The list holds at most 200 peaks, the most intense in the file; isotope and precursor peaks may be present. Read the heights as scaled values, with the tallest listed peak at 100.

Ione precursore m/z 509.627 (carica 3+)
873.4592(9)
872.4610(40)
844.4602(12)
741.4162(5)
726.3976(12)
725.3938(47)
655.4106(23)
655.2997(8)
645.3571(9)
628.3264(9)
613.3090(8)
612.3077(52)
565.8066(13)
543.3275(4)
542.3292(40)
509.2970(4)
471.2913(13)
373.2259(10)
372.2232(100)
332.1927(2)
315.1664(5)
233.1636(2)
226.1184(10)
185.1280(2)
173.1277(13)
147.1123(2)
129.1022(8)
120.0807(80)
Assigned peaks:
- y1, 147.11
- y4, 372.22
- y5, 471.29
- y6, 542.33
- y7, 655.41
- b6, 612.31
- b7, 725.39
- b8, 872.46
- y1-H2O, 129.10
- a8, 844.46
- internal LA, 185.13
- internal PGA, 226.12
- F immonium, 120.08
- y4 iso1, 373.23
- y6 iso1, 543.33
- b6 iso1, 613.31
- b7 iso1, 726.40
- b8 iso1, 873.46
Call: SVRPGDLFLAVPGAK
Reliability: near certain
Not ruled out: none
Modified residues: none | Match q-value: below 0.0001 | From protein: UDP-N-acetylmuramoyl-L-alanyl-D-glutamate--2,6-diaminopimelate ligase (murE, Q88N81) | Protein positions: 28-42 | Precursor neutral mass: 1525.859 Da | Order not fixed by the main ion series: S1-D6, P12-A14

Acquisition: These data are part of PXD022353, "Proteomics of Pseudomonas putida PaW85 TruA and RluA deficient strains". organism=Pseudomonas putida KT2440. Peptides were generated by digestion with trypsin. Instrument | LTQ Orbitrap XL.